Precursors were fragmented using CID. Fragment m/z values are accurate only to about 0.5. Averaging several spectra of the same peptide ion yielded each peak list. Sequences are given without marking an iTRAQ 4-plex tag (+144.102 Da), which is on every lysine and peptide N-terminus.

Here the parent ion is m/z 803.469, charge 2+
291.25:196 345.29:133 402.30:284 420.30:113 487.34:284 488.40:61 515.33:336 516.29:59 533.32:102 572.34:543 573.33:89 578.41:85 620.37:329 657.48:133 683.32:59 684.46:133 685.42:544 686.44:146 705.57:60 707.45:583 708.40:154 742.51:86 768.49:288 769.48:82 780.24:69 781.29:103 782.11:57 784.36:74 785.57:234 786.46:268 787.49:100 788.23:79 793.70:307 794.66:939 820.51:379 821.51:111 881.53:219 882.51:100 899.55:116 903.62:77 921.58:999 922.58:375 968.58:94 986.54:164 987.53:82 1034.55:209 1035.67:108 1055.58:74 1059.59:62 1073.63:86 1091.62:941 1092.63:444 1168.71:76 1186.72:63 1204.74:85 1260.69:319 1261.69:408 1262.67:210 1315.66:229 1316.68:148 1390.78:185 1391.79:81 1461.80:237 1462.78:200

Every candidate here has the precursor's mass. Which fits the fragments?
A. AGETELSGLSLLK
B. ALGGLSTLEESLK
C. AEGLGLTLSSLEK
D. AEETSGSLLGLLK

Best fit: C
A count of matched b and y ions gives 6 for A, 5 for B, 23 for C and 6 for D.

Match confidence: 0.99
Assigned peaks:
y1: 291.25
b2: 345.29
b3 or y2-18: 402.30
y2: 420.30
a4: 487.34
b4: 515.33
y3: 533.32
b5: 572.34
b5 isotope: 573.33
y4: 620.37
b6: 685.42
b6 isotope: 686.44
y5: 707.45
y5 isotope: 708.40
b7-18: 768.49
b7-18 isotope: 769.48
b7: 786.46
b7 isotope: 787.49
precursor-18^2: 794.66
y6: 820.51
y6 isotope: 821.51
b8-18: 881.53
b8-18 isotope: 882.51
b8: 899.55
y7-18: 903.62
y7: 921.58
y7 isotope: 922.58
b9-18: 968.58
b9: 986.54
b9 isotope: 987.53
y8: 1034.55
y8 isotope: 1035.67
b10-18: 1055.58
b10: 1073.63
y9: 1091.62
y9 isotope: 1092.63
b11-18: 1168.71
y10: 1204.74
y11: 1261.69
y11 isotope: 1262.67
b12: 1315.66
b12 isotope: 1316.68
y12: 1390.78
y12 isotope: 1391.79